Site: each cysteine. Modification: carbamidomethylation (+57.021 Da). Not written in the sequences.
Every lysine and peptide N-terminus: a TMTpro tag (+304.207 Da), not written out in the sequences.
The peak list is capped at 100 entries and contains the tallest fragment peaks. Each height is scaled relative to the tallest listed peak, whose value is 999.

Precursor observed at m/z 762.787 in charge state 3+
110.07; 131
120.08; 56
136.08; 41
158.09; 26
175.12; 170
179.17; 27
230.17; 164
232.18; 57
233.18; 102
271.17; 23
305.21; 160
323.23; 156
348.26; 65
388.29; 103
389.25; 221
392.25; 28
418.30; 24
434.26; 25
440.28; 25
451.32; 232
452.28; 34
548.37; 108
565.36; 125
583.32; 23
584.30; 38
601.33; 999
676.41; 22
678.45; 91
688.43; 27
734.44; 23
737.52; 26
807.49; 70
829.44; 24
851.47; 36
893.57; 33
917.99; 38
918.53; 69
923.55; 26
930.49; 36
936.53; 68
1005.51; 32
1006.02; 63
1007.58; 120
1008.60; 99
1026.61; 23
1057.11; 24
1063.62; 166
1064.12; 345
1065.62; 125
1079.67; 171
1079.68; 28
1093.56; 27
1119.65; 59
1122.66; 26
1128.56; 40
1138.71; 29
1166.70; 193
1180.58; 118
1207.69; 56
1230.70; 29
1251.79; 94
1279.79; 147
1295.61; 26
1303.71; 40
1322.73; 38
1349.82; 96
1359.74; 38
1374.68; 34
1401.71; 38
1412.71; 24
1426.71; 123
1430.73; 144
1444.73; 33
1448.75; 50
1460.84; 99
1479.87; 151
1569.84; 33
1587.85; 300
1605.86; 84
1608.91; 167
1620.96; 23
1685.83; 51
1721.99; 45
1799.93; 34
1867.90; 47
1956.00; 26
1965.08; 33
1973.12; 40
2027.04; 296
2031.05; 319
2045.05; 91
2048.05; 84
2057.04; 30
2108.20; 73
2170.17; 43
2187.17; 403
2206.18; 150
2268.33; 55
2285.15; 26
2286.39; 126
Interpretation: KLNDSIAEELNK, 99%
Modifications: only the fixed ones | Calculated mass: 2285.3412 Da | Measured neutral mass: 2285.339 Da | Residues the ladder does not order: L2-D4
Fragment annotation:
y1: 451.32
b5: 1166.70
b4: 1079.67
b9: 1608.91
intact tag: 305.21
b8: 1479.87
b6: 1279.79
y2: 565.36
y6: 1007.58
a6: 1251.79
y3: 678.45
y4: 807.49
b11 2+: 918.53
y5: 936.53
y8: 1207.69
b10: 1721.99
a5: 1138.71
b1: 737.52

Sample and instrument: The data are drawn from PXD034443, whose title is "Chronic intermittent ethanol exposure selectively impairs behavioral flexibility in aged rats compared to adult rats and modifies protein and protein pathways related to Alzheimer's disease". In terms of species, the sample is from Rattus norvegicus. Sample conditions: material: hippocampus; time: aged (70 weeks old at start); tmt mix: ethanol gavage and water gavage rats; fraction: 17. The proteins underwent trypsin digestion. The spectra were recorded on Q Exactive HF.